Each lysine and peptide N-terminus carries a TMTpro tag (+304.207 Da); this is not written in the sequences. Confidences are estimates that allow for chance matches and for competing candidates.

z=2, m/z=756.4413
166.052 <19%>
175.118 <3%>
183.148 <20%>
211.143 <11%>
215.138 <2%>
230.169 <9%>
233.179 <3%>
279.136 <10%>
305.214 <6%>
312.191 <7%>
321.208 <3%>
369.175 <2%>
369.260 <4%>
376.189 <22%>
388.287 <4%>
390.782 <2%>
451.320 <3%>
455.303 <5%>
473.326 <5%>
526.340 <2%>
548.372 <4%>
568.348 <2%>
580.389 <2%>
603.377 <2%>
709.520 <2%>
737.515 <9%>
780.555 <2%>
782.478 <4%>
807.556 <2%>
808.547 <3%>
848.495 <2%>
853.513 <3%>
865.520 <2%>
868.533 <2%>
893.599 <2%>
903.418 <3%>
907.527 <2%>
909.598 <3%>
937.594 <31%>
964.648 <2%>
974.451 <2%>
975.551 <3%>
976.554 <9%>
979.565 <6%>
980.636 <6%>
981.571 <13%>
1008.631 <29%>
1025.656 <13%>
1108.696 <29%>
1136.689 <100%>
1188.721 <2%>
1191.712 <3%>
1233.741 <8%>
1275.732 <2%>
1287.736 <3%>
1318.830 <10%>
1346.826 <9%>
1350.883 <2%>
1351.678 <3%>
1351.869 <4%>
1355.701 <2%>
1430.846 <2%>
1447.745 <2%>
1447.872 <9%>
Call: KAQ[Deamidated]AQPIM[Oxidation] (0.99)
Mods: deamidation on Q3 and oxidation on M8 | Mass error: +0.4 ppm | Matched intensity: 68% | Bond coverage: 7 of 7 | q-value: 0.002 | Protein: ATP synthase peripheral stalk subunit b, mitochondrial (Atp5pb, Q9CQQ7) | Protein positions: 249-256 | Measured neutral mass: 1510.868 Da
Identified fragments:
1136.689: b5
937.594: b3
1008.631: b4
1108.696: a5
376.189: y3
183.148: internal PI-28
166.052: y1
211.143: internal PI
1318.830: a7
279.136: y2
1346.826: b7
737.515: b1
1233.741: b6
312.191: y3-64
305.214: cleaved tag
980.636: a4
909.598: a3
808.547: b2
215.138: y2-64
780.555: a2
709.520: a1

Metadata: The sample was sourced from Mus musculus. Sample conditions: strain: C57BL/6J; genotype: wild type; mixed in run: ages 6, 15, 24 and 30 months. The proteins were cleaved with trypsin. Measurements were performed with Orbitrap Fusion Lumos as the instrument.